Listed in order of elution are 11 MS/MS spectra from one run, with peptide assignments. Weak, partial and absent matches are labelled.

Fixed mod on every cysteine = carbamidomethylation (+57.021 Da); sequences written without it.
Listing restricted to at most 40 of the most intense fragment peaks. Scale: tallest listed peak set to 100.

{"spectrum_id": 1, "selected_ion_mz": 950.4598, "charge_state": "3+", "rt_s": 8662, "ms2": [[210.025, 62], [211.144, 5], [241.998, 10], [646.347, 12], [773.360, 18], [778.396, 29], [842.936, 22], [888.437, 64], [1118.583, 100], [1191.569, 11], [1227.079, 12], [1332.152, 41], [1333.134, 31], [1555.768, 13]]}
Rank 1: GQPLAYNKDNQEDKEPLFDAADTLR isolated at M+1
ID confidence: tentative
Also possible: GQ[+0.9840]PLAYNKDNQEDKEPLFDAADTLR (speculative)
A deamidated peptide is hard to tell from a heavier isotope of the unmodified one.
Peak assignments, assuming the first: 211.144 -> internal-PL, 646.347 -> y6, 888.437 -> y23^3, 1118.583 -> y10, 1191.569 -> y20^2, 1227.079 -> y21^2, 1332.152 -> y23^2

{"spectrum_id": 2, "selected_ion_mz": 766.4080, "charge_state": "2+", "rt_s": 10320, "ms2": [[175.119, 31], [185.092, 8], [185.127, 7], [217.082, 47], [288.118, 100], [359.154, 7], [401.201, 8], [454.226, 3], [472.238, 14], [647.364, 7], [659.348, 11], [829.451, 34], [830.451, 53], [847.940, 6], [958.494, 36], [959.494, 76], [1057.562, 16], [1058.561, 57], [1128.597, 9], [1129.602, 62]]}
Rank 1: TDALAVEGLNAALDR isolated at M+3
ID confidence: firm
Also possible: nothing close
Elemental formula: C64H109N19O24
Matched intensity: 95%
Taxon: Pseudomonas putida
Peak assignments: 175.119 -> y1, 185.127 -> internal-AL, 217.082 -> b2, 288.118 -> b3, 401.201 -> b4, 454.226 -> b5-H2O, 472.238 -> b5, 659.348 -> y6, 829.451 -> y8, 830.451 -> y8 M+1, 958.494 -> y9, 959.494 -> y9 M+1, 1057.562 -> y10, 1058.561 -> y10 M+1, 1128.597 -> y11, 1129.602 -> y11 M+1

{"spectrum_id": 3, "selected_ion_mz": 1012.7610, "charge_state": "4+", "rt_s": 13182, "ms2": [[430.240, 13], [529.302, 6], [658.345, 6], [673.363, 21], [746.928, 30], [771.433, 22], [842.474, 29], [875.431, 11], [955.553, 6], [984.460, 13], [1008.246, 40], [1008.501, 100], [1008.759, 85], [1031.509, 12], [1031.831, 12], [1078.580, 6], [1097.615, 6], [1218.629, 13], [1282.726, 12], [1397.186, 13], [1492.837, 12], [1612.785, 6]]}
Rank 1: QHFADRFGDLPGTAVHFFDASTHPLGQAALAIEVPSAR isolated at M+1
ID confidence: good
Also possible: nothing close
Elemental formula: C183H272N52O53
Matched intensity: 83%
Taxon: Pseudomonas putida
Peak assignments: 430.240 -> y4, 529.302 -> y5, 658.345 -> y6, 746.928 -> y15^2, 771.433 -> y7, 842.474 -> y8, 875.431 -> b16^2, 955.553 -> y9, 1008.246 -> prec-NH3^4, 1008.501 -> prec-NH3^4 M+1, 1008.759 -> prec-NH3^4 M+2, 1031.509 -> b29^3, 1097.615 -> y11, 1282.726 -> y13, 1492.837 -> y15, 1612.785 -> b15

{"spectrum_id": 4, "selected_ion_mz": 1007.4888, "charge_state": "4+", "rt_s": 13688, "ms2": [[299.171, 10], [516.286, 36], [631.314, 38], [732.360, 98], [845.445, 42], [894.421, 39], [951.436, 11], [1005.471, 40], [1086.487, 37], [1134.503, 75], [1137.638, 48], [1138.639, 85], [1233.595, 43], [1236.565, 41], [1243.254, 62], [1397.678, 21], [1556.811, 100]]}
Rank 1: GAGLDGDAVQ[+0.9840]YHAVSYEGFAPHQVPLIVECLTDNINR
ID confidence: speculative
Also possible: GAGLDGDAVQYHAVSYEGFAPHQ[+0.9840]VPLIVECLTDNINR (speculative); GAGLDGDAVQYHAVSYEGFAPHQVPLIVECLTDNINR isolated at M+1 (speculative)
Peak assignments, assuming the first: 299.171 -> b4, 516.286 -> y4, 631.314 -> y5, 732.360 -> y6, 845.445 -> y7, 894.421 -> b26^3, 1005.471 -> y8, 1134.503 -> y9, 1233.595 -> y10, 1397.678 -> b27^2, 1556.811 -> y13

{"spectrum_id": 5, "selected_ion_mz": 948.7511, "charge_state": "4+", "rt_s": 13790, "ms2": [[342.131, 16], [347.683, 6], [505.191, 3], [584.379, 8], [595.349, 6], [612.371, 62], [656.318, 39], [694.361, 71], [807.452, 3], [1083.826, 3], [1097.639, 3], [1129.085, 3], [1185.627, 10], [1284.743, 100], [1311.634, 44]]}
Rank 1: GTQPNLEQPLGGGPEINLRLPALIPEDYLPDVHAR isolated at M+2
ID confidence: speculative
Also possible: GTQPNLEQPLGGGPEIN[+0.9840]LRLPALIPEDYLPDVHAR isolated at M+1 (speculative); GTQPN[+0.9840]LEQPLGGGPEINLRLPALIPEDYLPDVHAR isolated at M+1 (speculative)
A deamidated peptide is hard to tell from a heavier isotope of the unmodified one.
Peak assignments, assuming the first: 342.131 -> internal-PED, 347.683 -> y6^2, 505.191 -> internal-PEDY, 656.318 -> y11^2, 694.361 -> y6, 807.452 -> y7, 1311.634 -> y11

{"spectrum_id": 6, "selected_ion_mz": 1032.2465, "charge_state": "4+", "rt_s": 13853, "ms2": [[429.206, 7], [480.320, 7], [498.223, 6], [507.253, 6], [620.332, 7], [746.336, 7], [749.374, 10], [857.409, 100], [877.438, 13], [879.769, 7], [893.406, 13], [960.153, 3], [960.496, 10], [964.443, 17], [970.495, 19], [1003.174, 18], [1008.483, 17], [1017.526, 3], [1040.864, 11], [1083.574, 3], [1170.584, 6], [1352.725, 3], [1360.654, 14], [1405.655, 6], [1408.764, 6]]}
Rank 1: VGKQIAEQYPDLANGIEVTDDVFESPACIAFEQAENR isolated at M+2
ID confidence: tentative
Also possible: VGKQIAEQYPDLAN[+0.9840]GIEVTDDVFESPACIAFEQAENR isolated at M+1 (speculative)
A deamidated peptide is hard to tell from a heavier isotope of the unmodified one.
Peak assignments, assuming the first: 746.336 -> y6, 893.406 -> y7, 964.443 -> y8, 1017.526 -> b9, 1405.655 -> y12

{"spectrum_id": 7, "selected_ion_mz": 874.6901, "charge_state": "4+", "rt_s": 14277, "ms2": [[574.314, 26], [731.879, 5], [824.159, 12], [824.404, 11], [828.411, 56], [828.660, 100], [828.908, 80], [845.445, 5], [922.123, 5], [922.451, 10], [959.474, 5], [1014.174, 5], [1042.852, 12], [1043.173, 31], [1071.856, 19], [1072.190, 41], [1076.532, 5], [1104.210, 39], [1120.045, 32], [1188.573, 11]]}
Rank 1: ALPSSFQGAFLHSAEFDNLSIDLGTFDRVSPR isolated at M+1
ID confidence: tentative
Also possible: ALPSSFQGAFLHSAEFDNLSLDLGTFDRVSPR isolated at M+1 (tentative)
Mass alone cannot separate the I and L versions.
Peak assignments, assuming the first: 574.314 -> y10^2, 731.879 -> y13^2, 845.445 -> y15^2, 922.123 -> y25^3, 922.451 -> y25^3 M+1, 1042.852 -> y28^3, 1071.856 -> y29^3, 1072.190 -> y29^3 M+1, 1076.532 -> y19^2, 1104.210 -> y30^3, 1120.045 -> y20^2, 1188.573 -> y21^2

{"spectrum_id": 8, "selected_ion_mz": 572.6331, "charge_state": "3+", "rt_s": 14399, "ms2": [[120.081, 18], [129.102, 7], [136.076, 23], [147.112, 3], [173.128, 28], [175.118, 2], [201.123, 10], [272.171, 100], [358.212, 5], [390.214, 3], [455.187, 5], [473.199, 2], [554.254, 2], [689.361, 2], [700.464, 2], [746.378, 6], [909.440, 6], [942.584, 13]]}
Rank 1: YSVPLFVYGEGLWGK isolated at M+1
ID confidence: good
Also possible: nothing close
Elemental formula: C85H119N17O21
Matched intensity: 31%
Taxon: Pseudomonas putida
Peak assignments: 120.081 -> immonium F, 129.102 -> y1-H2O, 136.076 -> immonium Y, 147.112 -> y1, 358.212 -> internal-PLF, 390.214 -> y3, 689.361 -> y6, 746.378 -> y7, 909.440 -> y8

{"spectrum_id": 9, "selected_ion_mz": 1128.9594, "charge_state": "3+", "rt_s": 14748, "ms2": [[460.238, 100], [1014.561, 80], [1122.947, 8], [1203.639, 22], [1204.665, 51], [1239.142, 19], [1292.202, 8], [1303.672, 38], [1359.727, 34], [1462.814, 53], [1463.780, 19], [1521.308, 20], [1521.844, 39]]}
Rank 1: DLLPLILKENGDSFNIKDLLRPATFVPESK isolated at M+2
ID confidence: tentative
Also possible: DLLPLILKEN[+0.9840]GDSFNIKDLLRPATFVPESK isolated at M+1 (speculative)
A deamidated peptide is hard to tell from a heavier isotope of the unmodified one.
Peak assignments, assuming the first: 460.238 -> y4, 1014.561 -> y27^3, 1204.665 -> b21^2, 1239.142 -> y22^2, 1359.727 -> y24^2, 1463.780 -> y26-H2O^2, 1521.308 -> y27^2

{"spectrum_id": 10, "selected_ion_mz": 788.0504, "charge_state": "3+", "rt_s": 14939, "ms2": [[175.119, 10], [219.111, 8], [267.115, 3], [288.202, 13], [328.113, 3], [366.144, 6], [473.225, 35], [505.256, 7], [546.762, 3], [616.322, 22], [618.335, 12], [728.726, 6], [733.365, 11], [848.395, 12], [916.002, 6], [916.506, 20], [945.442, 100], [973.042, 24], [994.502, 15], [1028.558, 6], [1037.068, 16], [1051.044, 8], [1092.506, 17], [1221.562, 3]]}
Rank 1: YM[+15.9949]ALLKANFAEFPDDLAQMR isolated at M+2
ID confidence: tentative
Also possible: YM[+15.9949]ALLQANFAEFPDDLAQMR isolated at M+2 (tentative)
The evidence is split between these peptides.
Peak assignments, assuming the first: 175.119 -> y1, 219.111 -> internal-FA, 328.113 -> internal-PDD, 473.225 -> y8^2, 505.256 -> y4, 546.762 -> y9^2, 618.335 -> y5, 733.365 -> y6, 848.395 -> y7, 945.442 -> y8, 1092.506 -> y9, 1221.562 -> y10

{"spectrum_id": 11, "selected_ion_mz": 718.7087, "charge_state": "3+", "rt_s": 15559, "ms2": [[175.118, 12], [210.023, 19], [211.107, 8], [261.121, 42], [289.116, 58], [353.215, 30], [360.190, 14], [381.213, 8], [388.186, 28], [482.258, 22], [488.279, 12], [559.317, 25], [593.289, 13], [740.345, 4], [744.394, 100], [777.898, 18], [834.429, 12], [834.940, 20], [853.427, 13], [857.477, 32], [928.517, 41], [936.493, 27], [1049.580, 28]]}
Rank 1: IN[-17.0265]GITEEIMEIALGQALEAR
ID confidence: fair
Also possible: nothing close
Peak assignments: 175.118 -> y1, 211.107 -> b2, 353.215 -> a4, 381.213 -> b4, 482.258 -> b5, 488.279 -> y4, 559.317 -> y5, 593.289 -> b6-H2O, 740.345 -> b7, 744.394 -> y7, 853.427 -> b8, 857.477 -> y8, 928.517 -> y9

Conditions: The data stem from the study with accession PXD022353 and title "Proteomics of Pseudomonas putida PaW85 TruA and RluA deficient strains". The sample was taken from Pseudomonas putida KT2440. Sample details: strain: PaW85 (KT2440 isogenic); material: whole cells; genotype: truA deletion; medium: M9 glucose + casamino acids; time: mid-log phase. Protein digestion was performed with trypsin. What were the spectra measured on? LTQ Orbitrap XL.